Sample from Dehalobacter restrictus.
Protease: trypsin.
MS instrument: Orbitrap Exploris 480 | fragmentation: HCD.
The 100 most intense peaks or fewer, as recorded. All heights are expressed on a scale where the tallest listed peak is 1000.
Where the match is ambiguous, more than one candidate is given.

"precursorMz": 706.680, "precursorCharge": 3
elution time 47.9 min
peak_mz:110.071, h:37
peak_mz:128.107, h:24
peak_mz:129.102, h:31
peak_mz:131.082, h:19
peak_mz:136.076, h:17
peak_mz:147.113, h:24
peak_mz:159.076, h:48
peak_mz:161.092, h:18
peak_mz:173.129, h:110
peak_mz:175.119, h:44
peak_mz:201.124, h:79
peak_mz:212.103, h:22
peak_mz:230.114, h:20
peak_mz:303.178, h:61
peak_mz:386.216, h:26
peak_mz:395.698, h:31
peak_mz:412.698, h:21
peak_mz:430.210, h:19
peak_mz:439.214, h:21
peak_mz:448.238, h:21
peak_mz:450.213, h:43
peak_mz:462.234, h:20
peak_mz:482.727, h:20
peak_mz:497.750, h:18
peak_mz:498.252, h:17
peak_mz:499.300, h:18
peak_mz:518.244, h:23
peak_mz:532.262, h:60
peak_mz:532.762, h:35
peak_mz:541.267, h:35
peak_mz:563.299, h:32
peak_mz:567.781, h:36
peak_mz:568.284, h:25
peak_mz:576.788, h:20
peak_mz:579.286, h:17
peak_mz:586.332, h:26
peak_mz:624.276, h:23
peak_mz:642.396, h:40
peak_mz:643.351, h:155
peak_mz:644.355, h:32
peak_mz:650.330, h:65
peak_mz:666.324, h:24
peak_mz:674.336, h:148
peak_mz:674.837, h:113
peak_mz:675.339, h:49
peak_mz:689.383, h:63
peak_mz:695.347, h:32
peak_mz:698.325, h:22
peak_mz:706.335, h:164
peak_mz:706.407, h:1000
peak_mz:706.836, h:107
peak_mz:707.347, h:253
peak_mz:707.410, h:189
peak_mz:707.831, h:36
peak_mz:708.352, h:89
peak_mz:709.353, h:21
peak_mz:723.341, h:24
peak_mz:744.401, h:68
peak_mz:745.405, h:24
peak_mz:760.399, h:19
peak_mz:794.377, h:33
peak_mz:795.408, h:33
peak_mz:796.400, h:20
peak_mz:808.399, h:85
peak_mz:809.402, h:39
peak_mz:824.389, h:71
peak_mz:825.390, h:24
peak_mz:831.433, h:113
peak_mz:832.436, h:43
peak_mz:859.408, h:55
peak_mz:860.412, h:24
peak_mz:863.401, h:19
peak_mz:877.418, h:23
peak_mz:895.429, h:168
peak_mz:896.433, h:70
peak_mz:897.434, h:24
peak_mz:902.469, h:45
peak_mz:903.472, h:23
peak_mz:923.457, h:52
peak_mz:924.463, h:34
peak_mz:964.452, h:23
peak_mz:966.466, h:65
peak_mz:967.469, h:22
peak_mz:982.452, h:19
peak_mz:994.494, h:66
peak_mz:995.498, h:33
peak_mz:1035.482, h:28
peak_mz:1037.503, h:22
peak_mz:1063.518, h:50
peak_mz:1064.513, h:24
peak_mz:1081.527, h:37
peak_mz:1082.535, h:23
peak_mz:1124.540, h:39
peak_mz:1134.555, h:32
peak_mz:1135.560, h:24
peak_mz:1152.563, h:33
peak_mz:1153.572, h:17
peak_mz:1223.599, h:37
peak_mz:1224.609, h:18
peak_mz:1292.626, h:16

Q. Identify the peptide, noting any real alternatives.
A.
* VTGNSVHEVASAASTGSLM(ox)GAR (confidence 99%)

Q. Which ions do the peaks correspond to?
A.
175.119,y1
303.178,y3
450.213,y4
563.299,y5
650.330,y6
808.399,y8
895.429,y9
966.466,y10
1037.503,y11
1124.540,y12
201.124,b2
695.347,b7
824.389,b8
412.698,b8++
923.457,b9
462.234,b9++
994.494,b10
497.750,b10++
1081.527,b11
541.267,b11++
1152.563,b12
576.788,b12++
1223.599,b13
386.216,y4-CH4SO
499.300,y5-CH4SO
586.332,y6-CH4SO
643.351,y7-CH4SO
744.401,y8-CH4SO
395.698,y8-H2O++
831.433,y9-CH4SO
877.418,y9-H2O
439.214,y9-H2O++
902.469,y10-CH4SO
1063.518,b11-H2O
532.262,b11-H2O++
1134.555,b12-H2O
567.781,b12-H2O++
1292.626,b14-H2O
173.129,a2
796.400,a8
131.082,TG-CO internal
159.076,TG internal
212.103,ASA-H2O internal
230.114,ASA internal
110.071,H immonium
498.252,b10++ isotope
532.762,b11-H2O++ isotope
568.284,b12-H2O++ isotope
644.355,y7-CH4SO isotope
745.405,y8-CH4SO isotope
809.402,y8 isotope
825.390,b8 isotope
832.436,y9-CH4SO isotope
896.433,y9 isotope
897.434,y9 2nd isotope
903.472,y10-CH4SO isotope
924.463,b9 isotope
967.469,y10 isotope
995.498,b10 isotope
1064.513,b11-H2O isotope
1082.535,b11 isotope
1135.560,b12-H2O isotope
1153.572,b12 isotope
1224.609,b13 isotope

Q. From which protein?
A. DAK2 domain-containing protein (GQ588_05500, A0A857DFT1), residues 66 to 87.

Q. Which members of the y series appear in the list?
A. y1, y3, y4, y5, y6, y8, y9, y10, y11 and y12.